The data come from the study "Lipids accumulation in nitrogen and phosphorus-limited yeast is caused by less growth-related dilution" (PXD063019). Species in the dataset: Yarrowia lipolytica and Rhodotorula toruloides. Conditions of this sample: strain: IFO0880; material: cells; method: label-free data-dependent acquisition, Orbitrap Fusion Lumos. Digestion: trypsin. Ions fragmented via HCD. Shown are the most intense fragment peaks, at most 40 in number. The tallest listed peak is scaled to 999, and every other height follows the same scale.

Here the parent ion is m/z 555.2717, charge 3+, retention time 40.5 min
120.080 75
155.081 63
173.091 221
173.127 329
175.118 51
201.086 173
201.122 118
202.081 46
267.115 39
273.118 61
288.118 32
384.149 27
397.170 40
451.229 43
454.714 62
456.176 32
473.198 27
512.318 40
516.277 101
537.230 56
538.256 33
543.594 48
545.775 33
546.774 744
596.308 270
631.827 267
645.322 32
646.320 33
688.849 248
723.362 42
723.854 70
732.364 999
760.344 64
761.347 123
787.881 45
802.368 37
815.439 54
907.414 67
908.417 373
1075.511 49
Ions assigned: y1 +R = 175.12; y3 +FE = 451.23; y9^2+ = 546.77; y10^2+ +V = 596.31; y11^2+ +A = 631.83; y12^2+ +N = 688.85; y13^2+ +S = 732.36; b2 +AE = 201.09; b3 +S = 288.12; b5 +NA = 473.20; y9-17 = 1075.51; y9-17^2+ = 538.26; y13-18^2+ = 723.36; y13-17^2+ = 723.85; y14-18^2+ = 787.88; b4-18 = 384.15; b5-17 = 456.18; a2 = 173.09; int(SN) = 202.08; int(SNA) = 273.12; imm F = 120.08
Best hit: AESNAVPSSVRDFER (near certain)
Formula: C69H110N22O26; Backbone bonds with an ion: 7 of 14; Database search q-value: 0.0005; Protein match: 60Kd inner membrane protein-domain containing protein (FGENESH: predicted gene_13.25, A0A0K3CL17); Residues: 525-539; Organism: Rhodotorula toruloides; Residues the ladder does not order: A1-E2, P7-D12, F13-E14